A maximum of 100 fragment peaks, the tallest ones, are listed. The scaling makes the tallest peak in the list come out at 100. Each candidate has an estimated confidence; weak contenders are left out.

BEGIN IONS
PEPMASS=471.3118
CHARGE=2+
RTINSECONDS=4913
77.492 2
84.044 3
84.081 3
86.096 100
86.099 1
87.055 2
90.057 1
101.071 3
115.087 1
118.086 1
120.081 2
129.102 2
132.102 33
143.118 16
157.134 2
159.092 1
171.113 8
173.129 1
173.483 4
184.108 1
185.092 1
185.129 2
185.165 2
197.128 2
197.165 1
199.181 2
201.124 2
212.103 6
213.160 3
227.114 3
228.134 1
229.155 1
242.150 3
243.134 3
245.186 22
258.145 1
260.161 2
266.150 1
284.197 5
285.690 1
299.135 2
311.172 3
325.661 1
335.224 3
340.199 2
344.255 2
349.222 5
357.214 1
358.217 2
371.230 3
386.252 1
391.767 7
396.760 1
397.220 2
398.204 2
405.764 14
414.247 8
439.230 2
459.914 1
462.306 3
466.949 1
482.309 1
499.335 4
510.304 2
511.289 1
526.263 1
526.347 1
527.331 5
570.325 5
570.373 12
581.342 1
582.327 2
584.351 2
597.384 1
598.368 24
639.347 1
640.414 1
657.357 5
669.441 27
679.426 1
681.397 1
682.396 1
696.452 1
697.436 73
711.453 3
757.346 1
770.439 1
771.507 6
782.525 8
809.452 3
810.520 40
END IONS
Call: GLSRLAVLL (very high)
PTMs: none
Elemental formula: C43H80N12O11
Backbone bonds with an ion: 7 of 8
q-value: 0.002
Fragment ions: Imm-L/I 86.096; y_1 132.102; a_2 143.118; LA-CO internal 157.134; b_2 171.113; LS-CO internal 173.129; LA internal 185.129; VL-CO internal 185.165; LS internal 201.124; VL internal 213.160; y_2 245.186; b_3 258.145; LAV internal 284.197; y_3 344.255; b_7(2+) 349.222; a_4 386.252; b_8-H2O(2+) 396.760; b_4-NH3 397.220; b_8(2+) 405.764; b_4 414.247; parent-H2O(2+) 462.306; a_5 499.335; b_5-NH3 510.304; b_5 527.331; a_6 570.373; b_6-NH3 581.342; b_6 598.368; a_7 669.441; b_7-H2O 679.426; b_7 697.436; y_7 771.507; a_8 782.525; b_8 810.520

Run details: Biological source: Homo sapiens. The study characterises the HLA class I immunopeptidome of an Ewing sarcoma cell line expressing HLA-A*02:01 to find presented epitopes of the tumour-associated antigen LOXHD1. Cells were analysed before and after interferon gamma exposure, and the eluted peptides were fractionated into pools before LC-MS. Experimental condition: run type: fraction series; strain: SK-N-MC expressing HLA-A*02:01; material: cells; health: Ewing sarcoma; treatment: interferon gamma; dose: 100 IU/mL; time: 24 h; extract: HLA class I peptides (bb7.2 immunoprecipitation); fraction: 3. Which protease was used? None; the peptides were measured undigested. Instrument and fragmentation method: Orbitrap Fusion, HCD.